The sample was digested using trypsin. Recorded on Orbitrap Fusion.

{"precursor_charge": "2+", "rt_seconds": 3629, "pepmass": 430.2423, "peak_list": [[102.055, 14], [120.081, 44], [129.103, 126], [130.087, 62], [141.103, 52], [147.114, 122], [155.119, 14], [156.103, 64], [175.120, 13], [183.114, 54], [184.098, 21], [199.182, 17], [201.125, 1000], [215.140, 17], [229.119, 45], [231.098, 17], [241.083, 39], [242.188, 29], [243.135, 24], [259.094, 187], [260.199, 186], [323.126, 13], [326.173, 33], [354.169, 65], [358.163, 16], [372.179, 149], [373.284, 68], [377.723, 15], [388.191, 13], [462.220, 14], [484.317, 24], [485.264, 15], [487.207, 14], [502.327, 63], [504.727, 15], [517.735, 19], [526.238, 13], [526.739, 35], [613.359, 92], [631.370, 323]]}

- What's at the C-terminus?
  Lysine (K).

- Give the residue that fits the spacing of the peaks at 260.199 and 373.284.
  Observed difference: 113.085. Matching residue: leucine or isoleucine (L/I). Residue mass: 113.084.

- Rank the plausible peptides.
  DIEEILK (strong, 90%); or DLEELLK (very weak, 5%)

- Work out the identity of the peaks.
  102.06 E immonium, 129.10 y1-H2O, 130.09 y1-NH3, 147.11 y1, 201.13 a2, 215.14 IE-CO internal, 229.12 b2, 231.10 EE-CO internal, 241.08 EE-H2O internal, 242.19 y2-H2O, 243.14 IE internal, 259.09 EE internal, 260.20 y2, 354.17 IEE-H2O internal, 358.16 b3, 372.18 IEE internal, 373.28 y3, 484.32 y4-H2O, 485.26 IEEI internal, 487.21 b4, 502.33 y4, 613.36 y5-H2O, 631.37 y5

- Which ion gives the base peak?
  m/z 201.125 is identified as a2, representing the first 2 residues (DI), charge 1+, minus CO.